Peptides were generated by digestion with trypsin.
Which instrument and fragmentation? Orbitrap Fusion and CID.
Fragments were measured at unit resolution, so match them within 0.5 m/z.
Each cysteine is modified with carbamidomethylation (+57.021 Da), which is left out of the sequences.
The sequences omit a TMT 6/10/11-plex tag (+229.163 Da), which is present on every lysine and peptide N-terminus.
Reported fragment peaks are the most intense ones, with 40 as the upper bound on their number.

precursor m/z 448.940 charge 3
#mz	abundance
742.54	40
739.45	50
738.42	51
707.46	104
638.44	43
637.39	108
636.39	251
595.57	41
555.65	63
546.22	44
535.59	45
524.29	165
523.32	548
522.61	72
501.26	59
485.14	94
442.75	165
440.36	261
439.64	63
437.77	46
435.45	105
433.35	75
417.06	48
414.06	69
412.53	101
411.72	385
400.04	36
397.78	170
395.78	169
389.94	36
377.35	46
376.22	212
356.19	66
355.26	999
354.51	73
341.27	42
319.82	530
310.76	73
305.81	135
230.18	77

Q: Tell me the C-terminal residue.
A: K = lysine.

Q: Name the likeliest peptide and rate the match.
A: SPSHAIFK, 99%

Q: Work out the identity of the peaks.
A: b4++ (319.82) | b5++ (355.26) | y1+ (376.22) | y1+ M+1 (377.35) | b6++ (411.72) | b7++ (485.14) | b3+ (501.26) | y2+ (523.32) | y2+ M+1 (524.29) | y3+ (636.39) | y3+ M+1 (637.39) | y4+ (707.46)

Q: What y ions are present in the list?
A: y1, y2, y3 and y4.

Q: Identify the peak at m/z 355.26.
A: m/z 355.26 is identified as b5++, representing the first 5 residues (SPSHA), charge 2+.